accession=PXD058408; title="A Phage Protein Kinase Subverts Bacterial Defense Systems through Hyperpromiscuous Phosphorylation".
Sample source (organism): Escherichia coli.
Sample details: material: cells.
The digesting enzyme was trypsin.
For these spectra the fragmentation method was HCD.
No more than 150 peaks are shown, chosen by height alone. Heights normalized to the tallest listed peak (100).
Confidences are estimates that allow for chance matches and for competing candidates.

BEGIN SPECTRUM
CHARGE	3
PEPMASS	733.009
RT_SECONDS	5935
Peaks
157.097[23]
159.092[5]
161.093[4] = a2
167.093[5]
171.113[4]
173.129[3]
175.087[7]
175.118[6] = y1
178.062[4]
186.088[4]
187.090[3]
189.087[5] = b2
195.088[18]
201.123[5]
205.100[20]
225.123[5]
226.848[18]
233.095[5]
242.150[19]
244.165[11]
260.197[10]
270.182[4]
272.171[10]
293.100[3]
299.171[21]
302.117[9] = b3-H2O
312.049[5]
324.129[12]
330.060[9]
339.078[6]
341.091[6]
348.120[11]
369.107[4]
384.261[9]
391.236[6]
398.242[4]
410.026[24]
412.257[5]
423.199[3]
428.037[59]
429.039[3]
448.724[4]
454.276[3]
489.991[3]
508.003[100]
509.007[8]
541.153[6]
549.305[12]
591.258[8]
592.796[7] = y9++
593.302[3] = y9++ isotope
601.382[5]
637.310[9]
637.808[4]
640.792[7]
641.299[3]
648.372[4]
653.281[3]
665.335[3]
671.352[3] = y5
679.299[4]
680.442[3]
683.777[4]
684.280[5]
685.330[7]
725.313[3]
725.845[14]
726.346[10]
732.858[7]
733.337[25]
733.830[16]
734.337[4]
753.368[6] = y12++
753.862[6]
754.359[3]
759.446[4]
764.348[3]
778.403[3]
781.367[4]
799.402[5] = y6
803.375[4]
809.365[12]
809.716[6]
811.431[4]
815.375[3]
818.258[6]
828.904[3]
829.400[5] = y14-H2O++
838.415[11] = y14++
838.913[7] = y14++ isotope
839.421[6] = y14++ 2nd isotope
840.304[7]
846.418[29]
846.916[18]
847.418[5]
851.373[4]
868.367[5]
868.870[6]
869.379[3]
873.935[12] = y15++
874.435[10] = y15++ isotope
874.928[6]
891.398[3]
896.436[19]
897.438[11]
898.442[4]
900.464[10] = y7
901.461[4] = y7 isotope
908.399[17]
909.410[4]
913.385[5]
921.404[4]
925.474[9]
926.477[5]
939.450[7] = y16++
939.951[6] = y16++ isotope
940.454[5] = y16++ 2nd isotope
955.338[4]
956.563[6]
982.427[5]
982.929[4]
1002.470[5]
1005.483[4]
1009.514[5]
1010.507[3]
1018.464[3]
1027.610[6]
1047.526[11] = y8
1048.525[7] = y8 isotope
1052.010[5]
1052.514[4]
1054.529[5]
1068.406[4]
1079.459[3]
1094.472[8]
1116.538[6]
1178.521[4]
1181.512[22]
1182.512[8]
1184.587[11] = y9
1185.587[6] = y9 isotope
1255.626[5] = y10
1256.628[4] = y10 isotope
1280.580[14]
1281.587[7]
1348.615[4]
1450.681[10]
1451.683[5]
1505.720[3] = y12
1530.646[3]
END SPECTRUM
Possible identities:
* STMMAGLSYAHFTQYGYLR [90%]
Monoisotopic mass: 2196.0132 Da
Matched intensity: 15%
Bonds covered: 12 of 18
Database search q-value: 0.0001
Organism: Escherichia coli
Neutral mass: 2196.005 Da
Order not fixed by the main ion series: S1-T2, G6-L7, S8-Y9, Y15-L18